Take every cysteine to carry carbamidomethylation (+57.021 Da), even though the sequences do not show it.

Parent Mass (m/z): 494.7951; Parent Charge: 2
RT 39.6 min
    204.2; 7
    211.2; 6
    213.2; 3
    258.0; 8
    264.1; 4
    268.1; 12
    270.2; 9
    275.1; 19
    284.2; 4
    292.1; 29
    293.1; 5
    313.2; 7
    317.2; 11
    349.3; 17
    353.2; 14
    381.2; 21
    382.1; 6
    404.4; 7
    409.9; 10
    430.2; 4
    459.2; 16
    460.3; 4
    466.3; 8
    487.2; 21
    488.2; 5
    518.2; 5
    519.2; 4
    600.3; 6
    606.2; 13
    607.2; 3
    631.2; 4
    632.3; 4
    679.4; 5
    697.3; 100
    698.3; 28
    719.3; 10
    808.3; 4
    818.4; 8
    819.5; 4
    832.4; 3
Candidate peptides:
1. YQPIGLLGK: 99%
Calculated monoisotopic mass: 987.5753 Da
Mass error: +0.3 ppm
Explained intensity: 56%
Cleavages seen: 6 of 8
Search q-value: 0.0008
Organism: Bacillus subtilis
Precursor neutral mass: 987.576 Da
Residues the ladder does not order: Y1-Q2, G8-K9
Fragment matches: 204.2 (y2), 264.1 (a2), 275.1 (b2-NH3), 292.1 (b2), 317.2 (y3), 349.3 (y7++), 430.2 (y4), 487.2 (y5), 488.2 (y5 isotope), 600.3 (y6), 679.4 (y7-H2O), 697.3 (y7), 698.3 (y7 isotope)

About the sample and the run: Species of origin: Bacillus subtilis subsp. subtilis NCIB 3610 = ATCC 6051 = DSM 10. Sample details: strain: NCIB 3610; material: pellicle biofilm cells; time: 32 h. Protease used: trypsin. Method used for fragmentation: HCD. Fragment tolerance: 0.5 m/z.